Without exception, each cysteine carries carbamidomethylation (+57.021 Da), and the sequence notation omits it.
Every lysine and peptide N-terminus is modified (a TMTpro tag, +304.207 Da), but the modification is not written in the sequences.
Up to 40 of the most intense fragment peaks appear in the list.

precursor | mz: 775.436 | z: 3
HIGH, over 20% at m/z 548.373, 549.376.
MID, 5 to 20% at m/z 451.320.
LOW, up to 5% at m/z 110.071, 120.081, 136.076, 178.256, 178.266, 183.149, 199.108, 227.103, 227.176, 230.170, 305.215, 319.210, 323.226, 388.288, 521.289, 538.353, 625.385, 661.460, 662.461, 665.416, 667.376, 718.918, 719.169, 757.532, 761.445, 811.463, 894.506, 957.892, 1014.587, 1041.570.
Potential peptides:
1) SQFINFPIYVWSSK (very likely, 90%)
Modifications: only the fixed ones
Elemental formula: C100[13C]14H168N20[15N]4O27
Share of listed intensity explained: 11%
Bond coverage: 7 of 13
Measured neutral mass: 2323.286 Da
Assigned peaks: 120.081 immonium F, 136.076 immonium Y, 305.215 cleaved tag, 451.320 y1, 538.353 y2, 625.385 y3, 667.376 b3, 811.463 y4, 894.506 b5, 1041.570 b6

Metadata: The specimen is from Mus musculus. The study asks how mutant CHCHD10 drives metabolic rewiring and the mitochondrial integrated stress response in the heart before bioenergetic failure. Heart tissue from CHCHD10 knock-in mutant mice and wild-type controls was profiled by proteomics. Sample conditions: material: heart. The digest was prepared with trypsin. The instrument was Orbitrap Fusion Lumos, and the fragmentation method was HCD.